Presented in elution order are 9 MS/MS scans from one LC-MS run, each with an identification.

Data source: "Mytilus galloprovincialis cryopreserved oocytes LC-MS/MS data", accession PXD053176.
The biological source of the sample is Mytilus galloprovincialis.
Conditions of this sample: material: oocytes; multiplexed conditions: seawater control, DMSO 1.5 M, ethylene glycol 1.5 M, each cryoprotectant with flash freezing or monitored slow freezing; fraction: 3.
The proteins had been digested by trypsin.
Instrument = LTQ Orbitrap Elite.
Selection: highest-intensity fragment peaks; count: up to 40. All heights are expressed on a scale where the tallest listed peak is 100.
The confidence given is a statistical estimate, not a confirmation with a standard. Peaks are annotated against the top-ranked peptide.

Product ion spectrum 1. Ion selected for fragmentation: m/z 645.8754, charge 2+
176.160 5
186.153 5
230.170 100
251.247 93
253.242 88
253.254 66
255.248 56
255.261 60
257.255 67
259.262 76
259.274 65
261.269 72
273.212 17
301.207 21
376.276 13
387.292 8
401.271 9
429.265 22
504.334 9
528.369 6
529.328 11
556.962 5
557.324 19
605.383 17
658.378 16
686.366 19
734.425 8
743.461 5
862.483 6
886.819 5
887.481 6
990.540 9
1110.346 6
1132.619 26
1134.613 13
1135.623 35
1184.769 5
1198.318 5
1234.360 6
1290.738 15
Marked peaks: 376.276 (y1), 504.334 (y2), 605.383 (y3), 734.425 (y4), 862.483 (y5), 990.540 (y6), 301.207 (b1), 429.265 (b2), 557.324 (b3), 686.366 (b4), 273.212 (a1), 401.271 (a2), 529.328 (a3), 1290.738 (prec), 230.170 (tag ion)
Putative IDs:
  [TMT6plex]-AQQETQK[TMT6plex]	99%

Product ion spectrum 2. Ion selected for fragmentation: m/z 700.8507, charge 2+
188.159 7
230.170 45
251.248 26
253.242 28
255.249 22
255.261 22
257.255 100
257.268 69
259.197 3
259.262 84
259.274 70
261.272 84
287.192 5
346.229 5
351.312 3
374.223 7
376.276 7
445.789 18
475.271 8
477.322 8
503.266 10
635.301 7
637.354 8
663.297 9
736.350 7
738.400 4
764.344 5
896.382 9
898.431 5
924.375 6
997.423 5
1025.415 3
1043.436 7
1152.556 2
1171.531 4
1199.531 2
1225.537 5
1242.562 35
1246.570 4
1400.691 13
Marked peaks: 376.276 (y1), 477.322 (y2), 637.354 (y3), 738.400 (y4), 898.431 (y5), 287.192 (b1), 374.223 (b2), 503.266 (b3), 663.297 (b4), 764.344 (b5), 924.375 (b6), 1025.415 (b7), 259.197 (a1), 346.229 (a2), 475.271 (a3), 635.301 (a4), 736.350 (a5), 896.382 (a6), 997.423 (a7), 1400.691 (prec), 230.170 (tag ion)
Putative IDs:
  [TMT6plex]-GSEC[Carbamidomethyl]TC[Carbamidomethyl]TK[TMT6plex]	90%

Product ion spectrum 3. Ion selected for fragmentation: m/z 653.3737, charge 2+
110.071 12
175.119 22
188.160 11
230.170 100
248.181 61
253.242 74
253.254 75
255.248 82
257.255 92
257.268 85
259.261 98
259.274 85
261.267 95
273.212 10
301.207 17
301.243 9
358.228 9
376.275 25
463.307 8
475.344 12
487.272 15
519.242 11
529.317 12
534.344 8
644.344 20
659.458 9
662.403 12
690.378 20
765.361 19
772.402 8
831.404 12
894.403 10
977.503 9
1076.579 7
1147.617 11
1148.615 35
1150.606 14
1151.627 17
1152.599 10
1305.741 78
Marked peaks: 376.275 (y1), 475.344 (y2), 977.503 (y8), 831.404 (b7), 301.243 (a1), 1305.741 (prec), 230.170 (tag ion)
Putative IDs:
  [TMT6plex]-VTGGDGDVK[TMT6plex]	90%

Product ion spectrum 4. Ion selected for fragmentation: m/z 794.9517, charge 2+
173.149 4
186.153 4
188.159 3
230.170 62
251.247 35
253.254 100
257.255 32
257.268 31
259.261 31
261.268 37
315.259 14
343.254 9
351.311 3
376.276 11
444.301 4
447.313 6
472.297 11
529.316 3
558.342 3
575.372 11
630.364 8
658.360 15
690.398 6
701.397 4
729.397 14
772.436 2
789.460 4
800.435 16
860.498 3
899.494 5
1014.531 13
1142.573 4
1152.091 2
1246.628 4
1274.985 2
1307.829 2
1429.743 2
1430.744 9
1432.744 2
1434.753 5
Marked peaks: 376.276 (y1), 447.313 (y2), 575.372 (y3), 690.398 (y4), 789.460 (y5), 860.498 (y6), 343.254 (b1), 472.297 (b2), 529.316 (b3), 658.360 (b4), 729.397 (b5), 800.435 (b6), 1014.531 (b8), 558.342 (y3-NH3), 772.436 (y5-NH3), 315.259 (a1), 444.301 (a2), 630.364 (a4), 230.170 (tag ion)
Putative IDs:
  [TMT6plex]-IEGEAAVDQAK[TMT6plex]	99%

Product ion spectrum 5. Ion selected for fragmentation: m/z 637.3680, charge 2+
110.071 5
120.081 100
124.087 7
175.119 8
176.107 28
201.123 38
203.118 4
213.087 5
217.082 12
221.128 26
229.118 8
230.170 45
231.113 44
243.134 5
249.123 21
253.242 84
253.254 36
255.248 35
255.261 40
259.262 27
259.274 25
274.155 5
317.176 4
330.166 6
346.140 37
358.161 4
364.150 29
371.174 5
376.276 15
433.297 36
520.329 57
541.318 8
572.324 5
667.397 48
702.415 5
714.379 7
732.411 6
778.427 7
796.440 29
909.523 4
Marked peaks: 175.119 (y1), 702.415 (y6), 572.324 (b3), 667.397 (b4-H2O), 230.170 (tag ion)
Putative IDs:
  [TMT6plex]-VQDISVIDR	90%

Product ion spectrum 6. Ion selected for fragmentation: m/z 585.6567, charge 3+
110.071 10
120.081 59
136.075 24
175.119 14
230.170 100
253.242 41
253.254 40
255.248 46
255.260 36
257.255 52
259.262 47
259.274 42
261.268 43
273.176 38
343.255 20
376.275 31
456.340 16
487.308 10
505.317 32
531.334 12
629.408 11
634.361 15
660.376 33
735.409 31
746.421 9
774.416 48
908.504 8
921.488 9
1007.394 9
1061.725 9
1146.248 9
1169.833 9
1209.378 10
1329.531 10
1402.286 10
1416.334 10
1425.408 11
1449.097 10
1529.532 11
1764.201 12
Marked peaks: 376.275 (y1), 505.317 (y2), 634.361 (y3), 735.409 (y4), 531.334 (b3), 660.376 (b4), 774.416 (b5), 921.488 (b6), 487.308 (y2-H2O), 746.421 (a5), 120.081 (imm F), 230.170 (tag ion)
Putative IDs:
  [TMT6plex]-VTTENFVTEEK[TMT6plex]	99%

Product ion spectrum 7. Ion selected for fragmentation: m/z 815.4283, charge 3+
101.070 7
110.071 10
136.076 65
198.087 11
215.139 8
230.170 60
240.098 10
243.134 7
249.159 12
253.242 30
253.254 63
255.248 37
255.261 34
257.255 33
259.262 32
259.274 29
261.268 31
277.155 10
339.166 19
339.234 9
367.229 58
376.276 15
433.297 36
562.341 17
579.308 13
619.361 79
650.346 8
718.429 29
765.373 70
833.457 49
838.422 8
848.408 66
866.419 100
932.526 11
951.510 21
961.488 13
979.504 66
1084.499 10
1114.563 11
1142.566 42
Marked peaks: 376.276 (y1), 433.297 (y2), 562.341 (y3), 619.361 (y4), 718.429 (y5), 833.457 (y6), 932.526 (y7), 367.229 (b1), 579.308 (b3), 650.346 (b4), 765.373 (b5), 866.419 (b6), 979.504 (b7), 1142.566 (b8), 848.408 (b6-H2O), 961.488 (b7-H2O), 339.234 (a1), 838.422 (a6), 951.510 (a7), 215.139 (internal TL), 243.134 (internal LE), 249.159 (internal LY-CO), 277.155 (internal LY), 101.070 (imm Q), 110.071 (imm H), 136.076 (imm Y), 230.170 (tag ion)
Putative IDs:
  [TMT6plex]-HPDADTLYLEQVDVGEGK[TMT6plex]	99%

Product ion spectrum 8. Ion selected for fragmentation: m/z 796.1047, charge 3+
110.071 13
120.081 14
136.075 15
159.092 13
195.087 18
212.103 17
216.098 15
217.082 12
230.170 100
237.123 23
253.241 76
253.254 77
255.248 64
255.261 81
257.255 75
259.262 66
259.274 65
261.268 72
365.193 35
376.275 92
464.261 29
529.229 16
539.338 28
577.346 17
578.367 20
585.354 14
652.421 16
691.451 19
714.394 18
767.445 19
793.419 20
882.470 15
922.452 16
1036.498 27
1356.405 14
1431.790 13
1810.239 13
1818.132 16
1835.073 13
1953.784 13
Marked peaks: 376.275 (y1), 1431.790 (y10), 585.354 (b3), 714.394 (b4), 230.170 (tag ion)
Putative IDs:
  [TMT6plex]-LNQELQDALDDREQLK[TMT6plex]	90%

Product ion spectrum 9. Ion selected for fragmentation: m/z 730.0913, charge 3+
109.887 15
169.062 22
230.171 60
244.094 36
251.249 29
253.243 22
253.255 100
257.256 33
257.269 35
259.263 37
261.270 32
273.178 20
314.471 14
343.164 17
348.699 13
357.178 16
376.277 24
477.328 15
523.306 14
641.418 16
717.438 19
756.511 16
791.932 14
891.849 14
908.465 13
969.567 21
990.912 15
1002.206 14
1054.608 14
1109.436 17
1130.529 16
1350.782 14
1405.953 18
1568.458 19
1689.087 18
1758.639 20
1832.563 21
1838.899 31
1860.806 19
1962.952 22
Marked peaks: 376.277 (y1), 477.328 (y2), 717.438 (y8++), 244.094 (b3), 357.178 (b4), 169.062 (b2-H2O), 230.171 (tag ion)
Putative IDs:
  [Acetyl]-SGGLDVLALK[TMT6plex]EEDITK[TMT6plex]	90%